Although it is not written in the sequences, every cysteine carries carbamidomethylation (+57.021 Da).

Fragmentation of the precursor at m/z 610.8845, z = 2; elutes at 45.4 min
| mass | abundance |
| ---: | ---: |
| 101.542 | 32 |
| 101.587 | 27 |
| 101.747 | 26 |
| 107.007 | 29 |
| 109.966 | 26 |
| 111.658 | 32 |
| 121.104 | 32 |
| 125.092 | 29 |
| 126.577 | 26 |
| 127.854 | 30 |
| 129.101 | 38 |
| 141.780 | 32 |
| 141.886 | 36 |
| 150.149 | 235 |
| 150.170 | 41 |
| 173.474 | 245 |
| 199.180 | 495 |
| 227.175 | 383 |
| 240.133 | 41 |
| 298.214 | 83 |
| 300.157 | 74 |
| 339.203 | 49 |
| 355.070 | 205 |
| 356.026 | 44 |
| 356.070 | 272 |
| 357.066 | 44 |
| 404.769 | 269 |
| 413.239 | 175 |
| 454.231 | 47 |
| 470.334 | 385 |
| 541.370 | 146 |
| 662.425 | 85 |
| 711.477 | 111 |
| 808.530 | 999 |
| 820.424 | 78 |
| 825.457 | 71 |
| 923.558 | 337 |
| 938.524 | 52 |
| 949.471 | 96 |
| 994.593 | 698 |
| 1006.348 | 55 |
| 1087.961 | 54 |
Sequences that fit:
  LLADPVAAPLIK 99%
Elemental formula: C58H101N13O15 | Precursor mass error: +0.4 ppm | Matched intensity: 68% | Cleavages seen: 6 of 11 | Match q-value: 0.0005 | Observed mass: 1219.754 Da | Order not fixed by the main ion series: V6-A7, P9-K12
Labelled peaks: 808.530 (y(8)) | 994.593 (y(10)) | 199.180 (a(2)) | 470.334 (y(4)) | 227.175 (b(2)) | 923.558 (y(9)) | 404.769 (y(8)++) | 413.239 (b(4)) | 541.370 (y(5)) | 711.477 (y(7)) | 298.214 (b(3)) | 300.157 (LAD internal) | 339.203 (PVAA internal) | 240.133 (AAP internal) | 129.101 (y(1)-H2O)

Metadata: Sampled organism(s): Schizosaccharomyces japonicus. The digest was prepared with trypsin. Spectra from Orbitrap Fusion, fragmentation method HCD.